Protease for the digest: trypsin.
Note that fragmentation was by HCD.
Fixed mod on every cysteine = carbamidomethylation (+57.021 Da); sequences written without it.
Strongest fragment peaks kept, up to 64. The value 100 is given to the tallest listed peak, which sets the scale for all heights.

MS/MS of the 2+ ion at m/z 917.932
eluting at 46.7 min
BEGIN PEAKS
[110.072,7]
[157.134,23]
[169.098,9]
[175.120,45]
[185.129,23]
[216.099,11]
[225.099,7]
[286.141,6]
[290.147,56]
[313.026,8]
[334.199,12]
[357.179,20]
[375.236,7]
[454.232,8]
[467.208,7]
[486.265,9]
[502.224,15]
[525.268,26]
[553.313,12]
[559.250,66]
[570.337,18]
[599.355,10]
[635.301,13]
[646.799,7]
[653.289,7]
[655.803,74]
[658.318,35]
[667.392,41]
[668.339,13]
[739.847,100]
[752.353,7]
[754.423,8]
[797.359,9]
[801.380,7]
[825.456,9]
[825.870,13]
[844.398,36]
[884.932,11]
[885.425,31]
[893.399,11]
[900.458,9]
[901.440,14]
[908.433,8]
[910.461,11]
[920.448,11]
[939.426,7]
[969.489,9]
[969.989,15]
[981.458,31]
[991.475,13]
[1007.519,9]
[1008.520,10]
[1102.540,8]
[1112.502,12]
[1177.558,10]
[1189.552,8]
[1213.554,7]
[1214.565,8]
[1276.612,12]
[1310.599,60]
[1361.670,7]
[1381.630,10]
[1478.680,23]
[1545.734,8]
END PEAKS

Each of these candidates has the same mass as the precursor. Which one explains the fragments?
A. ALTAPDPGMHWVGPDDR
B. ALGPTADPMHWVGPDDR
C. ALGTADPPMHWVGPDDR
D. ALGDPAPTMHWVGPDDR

D; ALGDPAPTMHWVGPDDR. For the b and y ions, the match counts are 14 for A, 15 for B, 15 for C and 24 for D.

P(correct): 0.99
Fragment matches: 739.847 [y13++]; 655.803 [y11++]; 559.250 [y5]; 1310.599 [y11]; 290.147 [y2]; 175.120 [y1]; 844.398 [y7]; 658.318 [y6]; 981.458 [y8]; 525.268 [b6]; 157.134 [a2]; 1478.680 [y13]; 185.129 [b2]; 357.179 [b4]; 502.224 [y4]; 991.475 [b10]; 825.870 [y15++]; 635.301 [int PAPTMH]; 1112.502 [y9]; 1276.612 [b12]; 1177.558 [b11]; 1381.630 [y12]; 169.098 [int PA]; 797.359 [y14++]; 454.232 [b5]; 1214.565 [y10 isotope]; 1545.734 [b15]; 752.353 [int PTMHWV]; 110.072 [H immonium]; 1213.554 [y10]; 653.289 [int PTMHW]; 467.208 [int PTMH]; 646.799 [y11-H2O++]; 286.141 [int LGD]